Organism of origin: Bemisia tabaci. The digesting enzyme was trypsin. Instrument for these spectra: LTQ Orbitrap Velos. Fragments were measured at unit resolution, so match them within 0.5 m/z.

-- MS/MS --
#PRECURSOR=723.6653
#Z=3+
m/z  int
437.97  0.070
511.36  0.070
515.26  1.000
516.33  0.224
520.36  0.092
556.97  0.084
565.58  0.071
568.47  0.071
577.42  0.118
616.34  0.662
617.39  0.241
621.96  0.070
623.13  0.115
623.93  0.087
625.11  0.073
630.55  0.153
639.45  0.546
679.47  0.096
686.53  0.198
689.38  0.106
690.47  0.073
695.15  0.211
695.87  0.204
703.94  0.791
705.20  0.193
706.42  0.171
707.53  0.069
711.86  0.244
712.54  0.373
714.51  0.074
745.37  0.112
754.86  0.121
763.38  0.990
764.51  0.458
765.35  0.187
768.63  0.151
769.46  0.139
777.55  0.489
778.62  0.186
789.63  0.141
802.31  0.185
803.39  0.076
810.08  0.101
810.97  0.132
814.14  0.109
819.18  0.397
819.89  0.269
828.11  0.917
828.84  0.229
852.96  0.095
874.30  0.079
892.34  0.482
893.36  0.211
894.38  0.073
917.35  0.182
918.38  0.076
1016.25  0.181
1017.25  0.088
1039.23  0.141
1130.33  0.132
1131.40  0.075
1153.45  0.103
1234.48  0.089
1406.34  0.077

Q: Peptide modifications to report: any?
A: No, none.

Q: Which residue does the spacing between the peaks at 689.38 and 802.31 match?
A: The residue matching the gap of 112.93 is leucine or isoleucine (L/I), residue mass 113.08.

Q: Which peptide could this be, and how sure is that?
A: DSKEDNLDVNFEFTPENR 99%

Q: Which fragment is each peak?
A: [(515.26, "y4"), (763.38, "y6"), (828.11, "b14^2"), (703.94, "b12^2"), (616.34, "y5"), (639.45, "b11^2"), (777.55, "b13^2"), (892.34, "y7"), (764.51, "y6 M+1"), (617.39, "y5 M+1"), (516.33, "y4 M+1"), (893.36, "y7 M+1"), (802.31, "b7"), (917.35, "b8"), (1130.33, "b10"), (577.42, "y9^2"), (745.37, "y6-H2O"), (689.38, "b6"), (1153.45, "y9"), (520.36, "y8^2"), (556.97, "b10-H2O^2"), (874.30, "y7-H2O"), (803.39, "b7 M+1"), (918.38, "b8 M+1"), (1131.40, "b10 M+1"), (568.47, "y9-H2O^2")]

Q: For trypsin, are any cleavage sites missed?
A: 1, after K3.

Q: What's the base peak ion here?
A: The peak at m/z 515.26 belongs to y4, i.e. the last 4 residues (PENR), charge 1+.

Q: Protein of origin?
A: Thioredoxin-like protein (tlp, A0A2H4GDD2), residues 35 to 52.

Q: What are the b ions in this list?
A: b6, b7, b8, b10, b11, b12, b13 and b14.